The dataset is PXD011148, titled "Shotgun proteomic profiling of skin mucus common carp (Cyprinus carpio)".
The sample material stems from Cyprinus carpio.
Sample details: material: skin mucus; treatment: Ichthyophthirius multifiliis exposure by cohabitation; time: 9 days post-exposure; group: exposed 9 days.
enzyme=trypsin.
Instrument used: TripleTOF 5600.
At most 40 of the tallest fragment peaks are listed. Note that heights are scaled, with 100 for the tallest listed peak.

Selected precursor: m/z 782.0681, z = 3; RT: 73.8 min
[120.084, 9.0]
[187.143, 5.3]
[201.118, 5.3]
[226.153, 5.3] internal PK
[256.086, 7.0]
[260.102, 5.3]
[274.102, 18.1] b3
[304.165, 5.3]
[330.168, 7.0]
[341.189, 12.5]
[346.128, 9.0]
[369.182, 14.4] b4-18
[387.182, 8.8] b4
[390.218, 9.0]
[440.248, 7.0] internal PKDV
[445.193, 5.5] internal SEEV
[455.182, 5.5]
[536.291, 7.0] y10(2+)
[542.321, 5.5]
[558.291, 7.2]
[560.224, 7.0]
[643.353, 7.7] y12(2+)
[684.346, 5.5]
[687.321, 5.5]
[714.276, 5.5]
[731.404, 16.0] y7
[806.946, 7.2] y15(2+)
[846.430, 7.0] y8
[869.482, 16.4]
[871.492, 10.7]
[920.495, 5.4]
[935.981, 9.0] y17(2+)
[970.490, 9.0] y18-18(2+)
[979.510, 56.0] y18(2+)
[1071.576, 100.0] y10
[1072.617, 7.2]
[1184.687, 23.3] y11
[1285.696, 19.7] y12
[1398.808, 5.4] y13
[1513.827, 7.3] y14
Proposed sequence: GDTLSEEVDLTLPKDVIEGSAR
Match confidence: very strong, 99%
Elemental formula: C99H166N26O39
Error: +0.8 ppm
Backbone bonds with an ion: 11 of 21